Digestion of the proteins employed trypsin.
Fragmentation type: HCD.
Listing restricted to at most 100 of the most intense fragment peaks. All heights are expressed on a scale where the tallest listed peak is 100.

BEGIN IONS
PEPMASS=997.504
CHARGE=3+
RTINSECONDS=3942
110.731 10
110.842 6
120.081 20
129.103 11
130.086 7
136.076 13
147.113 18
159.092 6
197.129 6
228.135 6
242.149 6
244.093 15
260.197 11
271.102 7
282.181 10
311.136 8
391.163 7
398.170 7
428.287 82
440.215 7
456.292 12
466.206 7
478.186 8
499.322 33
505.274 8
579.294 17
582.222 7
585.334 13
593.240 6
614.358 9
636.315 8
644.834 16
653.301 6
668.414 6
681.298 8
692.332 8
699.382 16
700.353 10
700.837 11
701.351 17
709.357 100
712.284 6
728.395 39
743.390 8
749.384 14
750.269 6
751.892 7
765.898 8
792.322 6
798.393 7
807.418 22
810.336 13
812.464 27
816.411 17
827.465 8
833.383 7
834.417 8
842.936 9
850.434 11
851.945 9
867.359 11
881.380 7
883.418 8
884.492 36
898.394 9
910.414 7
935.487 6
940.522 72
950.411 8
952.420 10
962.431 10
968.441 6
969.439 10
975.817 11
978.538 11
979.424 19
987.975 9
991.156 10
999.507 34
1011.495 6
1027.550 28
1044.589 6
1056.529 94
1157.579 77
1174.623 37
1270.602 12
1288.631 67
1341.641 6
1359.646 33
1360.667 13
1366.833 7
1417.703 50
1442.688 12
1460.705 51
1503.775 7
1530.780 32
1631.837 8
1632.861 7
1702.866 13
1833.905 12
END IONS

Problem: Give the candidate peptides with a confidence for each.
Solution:
  SRIVENLQSFNEITAMTGDGVNDAPALK (prob. 99%)

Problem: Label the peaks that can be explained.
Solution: 120.081: immonium F; 129.103: y1-H2O; 130.086: y1-NH3; 147.113: y1; 228.135: int(NL); 242.149: int(LQ); 244.093: int(EN); 260.197: y2; 282.181: int(PAL); 391.163: int(FNE); 398.170: int(NDAP); 428.287: y4; 456.292: b4; 499.322: y5; 505.274: b9-H2O 2+; 579.294: y12 2+; 585.334: b5; 614.358: y6; 636.315: b11-NH3 2+; 644.834: b11 2+; 699.382: b6; 700.353: b12-H2O 2+; 700.837: b12-NH3 2+; 709.357: b12 2+; 728.395: y7; 765.898: b13 2+; 807.418: b14-H2O 2+; 812.464: b7; 816.411: b14 2+; 827.465: y8; 842.936: b15-H2O 2+; 851.945: b15 2+; 884.492: y9; 940.522: b8; 987.975: b18-NH3 2+; 999.507: y10; 1027.550: b9; 1056.529: y11; 1157.579: y12; 1174.623: b10; 1270.602: y13-H2O; 1288.631: y13; 1341.641: y14-H2O; 1359.646: y14; 1417.703: b12; 1442.688: y15-H2O; 1460.705: y15; 1530.780: b13; 1631.837: b14; 1702.866: b15; 1833.905: b16

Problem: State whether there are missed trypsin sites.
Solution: Yes, 1: after R2.